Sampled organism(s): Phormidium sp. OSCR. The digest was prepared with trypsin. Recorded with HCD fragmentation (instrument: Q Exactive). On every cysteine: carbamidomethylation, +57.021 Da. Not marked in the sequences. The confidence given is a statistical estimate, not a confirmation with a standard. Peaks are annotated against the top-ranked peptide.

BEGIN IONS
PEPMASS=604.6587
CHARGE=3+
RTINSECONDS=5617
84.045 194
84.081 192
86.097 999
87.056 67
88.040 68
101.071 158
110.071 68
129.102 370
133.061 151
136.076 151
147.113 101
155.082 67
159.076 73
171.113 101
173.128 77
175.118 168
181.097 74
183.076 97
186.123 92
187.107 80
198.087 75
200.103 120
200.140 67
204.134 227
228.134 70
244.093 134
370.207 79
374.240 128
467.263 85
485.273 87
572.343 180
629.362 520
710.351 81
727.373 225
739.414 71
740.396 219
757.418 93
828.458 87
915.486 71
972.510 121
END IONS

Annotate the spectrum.
147.113 = y1, 204.134 = y2, 374.240 = y4, 572.343 = y6, 629.362 = y7, 757.418 = y8, 828.458 = y9, 915.486 = y10, 972.510 = y11, 244.093 = b2, 485.273 = b4, 727.373 = b7, 129.102 = y1-H2O, 186.123 = y2-H2O, 187.107 = y2-NH3, 739.414 = y8-H2O, 740.396 = y8-NH3, 370.207 = y8-H2O 2+, 467.263 = b4-H2O, 710.351 = b7-NH3, 88.040 = a1, 155.082 = int(GP), 159.076 = int(SA), 171.113 = int(LG), 200.103 = int(AQ), 200.140 = int(NI-CO), 228.134 = int(NI), 84.045 = immonium Q-NH3, 84.081 = immonium K-NH3, 86.097 = immonium L/I, 87.056 = immonium N, 101.071 = immonium Q

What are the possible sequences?
DQKLGANIGSAQGPTGLGK
Match probability: 0.99

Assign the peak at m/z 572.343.
m/z 572.343 is due to y6, that is, the last 6 residues (PTGLGK), charge 1+.

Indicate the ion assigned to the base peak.
The signal at m/z 86.097 is annotated immonium L/I: the immonium ion of leucine or isoleucine.

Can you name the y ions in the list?
y1, y2, y4, y6, y7, y8, y9, y10 and y11.

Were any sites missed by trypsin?
1 in total, after K3.